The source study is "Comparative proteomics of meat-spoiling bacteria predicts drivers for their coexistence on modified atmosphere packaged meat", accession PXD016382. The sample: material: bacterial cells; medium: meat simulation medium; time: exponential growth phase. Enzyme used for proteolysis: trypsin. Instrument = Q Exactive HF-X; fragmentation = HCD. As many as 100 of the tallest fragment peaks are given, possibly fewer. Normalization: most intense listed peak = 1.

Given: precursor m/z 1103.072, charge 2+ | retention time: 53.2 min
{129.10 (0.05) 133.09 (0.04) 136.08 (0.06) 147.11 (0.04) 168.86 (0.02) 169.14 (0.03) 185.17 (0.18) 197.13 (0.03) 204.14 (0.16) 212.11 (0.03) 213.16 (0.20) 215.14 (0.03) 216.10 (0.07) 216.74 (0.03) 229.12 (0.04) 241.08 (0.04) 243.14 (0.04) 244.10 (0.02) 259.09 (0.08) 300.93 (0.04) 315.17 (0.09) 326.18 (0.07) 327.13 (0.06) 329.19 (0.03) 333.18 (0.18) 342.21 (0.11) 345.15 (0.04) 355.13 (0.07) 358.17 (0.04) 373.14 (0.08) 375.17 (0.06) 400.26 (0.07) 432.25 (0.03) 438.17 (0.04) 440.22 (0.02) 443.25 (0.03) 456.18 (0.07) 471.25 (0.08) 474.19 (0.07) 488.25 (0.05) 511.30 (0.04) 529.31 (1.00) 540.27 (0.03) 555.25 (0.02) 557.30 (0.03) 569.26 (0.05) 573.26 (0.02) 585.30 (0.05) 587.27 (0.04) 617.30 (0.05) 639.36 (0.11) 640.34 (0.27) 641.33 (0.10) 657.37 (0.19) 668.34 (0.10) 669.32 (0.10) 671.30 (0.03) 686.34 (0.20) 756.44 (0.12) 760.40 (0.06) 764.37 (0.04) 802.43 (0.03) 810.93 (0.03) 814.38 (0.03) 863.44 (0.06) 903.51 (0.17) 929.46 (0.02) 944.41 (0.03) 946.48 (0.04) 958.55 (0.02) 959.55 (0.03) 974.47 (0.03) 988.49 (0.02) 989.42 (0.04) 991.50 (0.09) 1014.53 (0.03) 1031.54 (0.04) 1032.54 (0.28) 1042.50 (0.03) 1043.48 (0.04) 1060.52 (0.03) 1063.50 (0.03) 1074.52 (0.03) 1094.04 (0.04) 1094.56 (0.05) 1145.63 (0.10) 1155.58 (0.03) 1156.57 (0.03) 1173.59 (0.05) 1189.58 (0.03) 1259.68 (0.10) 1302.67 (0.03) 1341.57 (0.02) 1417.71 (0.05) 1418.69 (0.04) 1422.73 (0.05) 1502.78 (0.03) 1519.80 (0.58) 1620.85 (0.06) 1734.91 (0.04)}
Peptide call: LVEENTPYNIEFVQPVEGK (0.99)
Mods: none | Elemental formula: C100H153N23O33 | Calculated mass: 2204.1001 Da | Matched intensity: 80% | Bonds covered: 16 of 18 | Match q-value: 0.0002 | Order not fixed by the main ion series: L1-V2, P7-Y8
Annotation:
129.10 y1-18
136.08 imm Y
147.11 y1
169.14 int(PV-28)
185.17 a2
197.13 int(PV)
204.14 y2
213.16 b2
215.14 int(IE-28)
216.10 int(NT)
229.12 int(VE)
241.08 int(EE-18)
243.14 int(IE)
244.10 int(EN)
259.09 int(EE)
315.17 y3-18
326.18 int(PVE)
327.13 int(ENT-18)
333.18 y3
342.21 b3
345.15 int(ENT)
355.13 int(EEN-18)
358.17 int(VEE)
373.14 int(EEN)
375.17 int(PYN)
432.25 y4
443.25 a4
471.25 b4
474.19 int(EENT)
488.25 int(PYNI)
529.31 y5
557.30 a5
585.30 b5
617.30 int(PYNIE)
639.36 y6-18
640.34 y6-17
657.37 y6
668.34 b6-18
669.32 b6-17
686.34 b6
756.44 y7
760.40 y13^2+
764.37 int(PYNIEF)
810.93 y14^2+
903.51 y8
988.49 y17-17^2+
1014.53 y9-18
1032.54 y9
1042.50 b9-18
1043.48 b9-17
1060.52 b9
1094.56 precursor-17^2+
1145.63 y10
1155.58 b10-18
1156.57 b10-17
1173.59 b10
1259.68 y11
1502.78 y13-17
1519.80 y13
1620.85 y14